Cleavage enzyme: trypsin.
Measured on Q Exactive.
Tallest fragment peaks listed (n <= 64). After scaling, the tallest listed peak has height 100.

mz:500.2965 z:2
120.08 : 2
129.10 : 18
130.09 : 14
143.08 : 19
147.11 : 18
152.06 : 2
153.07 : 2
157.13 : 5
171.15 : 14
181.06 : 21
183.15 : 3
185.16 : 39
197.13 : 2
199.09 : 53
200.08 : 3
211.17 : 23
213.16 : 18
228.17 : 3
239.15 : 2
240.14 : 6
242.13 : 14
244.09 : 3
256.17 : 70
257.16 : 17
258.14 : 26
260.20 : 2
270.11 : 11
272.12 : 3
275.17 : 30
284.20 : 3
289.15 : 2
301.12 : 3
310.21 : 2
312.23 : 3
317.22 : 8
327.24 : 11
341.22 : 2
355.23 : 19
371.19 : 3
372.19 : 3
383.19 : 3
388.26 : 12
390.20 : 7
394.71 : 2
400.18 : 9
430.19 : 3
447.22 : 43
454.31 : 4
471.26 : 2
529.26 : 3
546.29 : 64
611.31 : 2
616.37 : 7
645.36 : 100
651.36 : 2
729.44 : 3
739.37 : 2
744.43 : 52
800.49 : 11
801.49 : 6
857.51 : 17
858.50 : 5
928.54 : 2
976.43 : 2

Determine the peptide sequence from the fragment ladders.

Precursor m/z = 500.2965, charge = 2+, neutral mass = 998.578 Da.

y ions: C-terminus first, starting mass water plus a proton (19.018):
y1 147.11: +128.09 = K
y2 275.17: +128.06 = Q
y3 390.20: +115.03 = D
y4 447.22: +57.02 = G
y5 546.29: +99.07 = V
y6 645.36: +99.07 = V
y7 744.43: +99.07 = V
y8 857.51: +113.08 = L/I
y9 928.54: +71.03 = A
Subtract the last y ion from the whole peptide (MH+): 71.05 = A

b series, reading in from the N-terminus, initial value a proton (1.007):
b2 143.08: +142.07 = possibly A + A
b3 256.17: +113.09 = L/I
b4 355.23: +99.06 = V
b5 454.31: +99.08 = V

Answer: the peptide is AALVVVGDQK, with calculated mass 998.576 Da. The ladders do not distinguish L from I.

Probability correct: 0.99
Annotation: [(645.36, "y6"), (256.17, "b3"), (546.29, "y5"), (744.43, "y7"), (447.22, "y4"), (275.17, "y2"), (258.14, "y2-17"), (355.23, "b4"), (143.08, "b2"), (213.16, "int(LV)"), (129.10, "y1-18"), (147.11, "y1"), (857.51, "y8"), (257.16, "y2-18"), (130.09, "y1-17"), (327.24, "a4"), (400.18, "int(VGDQ)"), (390.20, "y3"), (454.31, "b5"), (371.19, "int(VVGD)"), (301.12, "int(GDQ)"), (430.19, "y4-17"), (244.09, "int(DQ)"), (372.19, "y3-18"), (529.26, "y5-17"), (284.20, "int(ALV)"), (312.23, "int(LVV)"), (228.17, "a3"), (272.12, "int(VGD)"), (928.54, "y9")]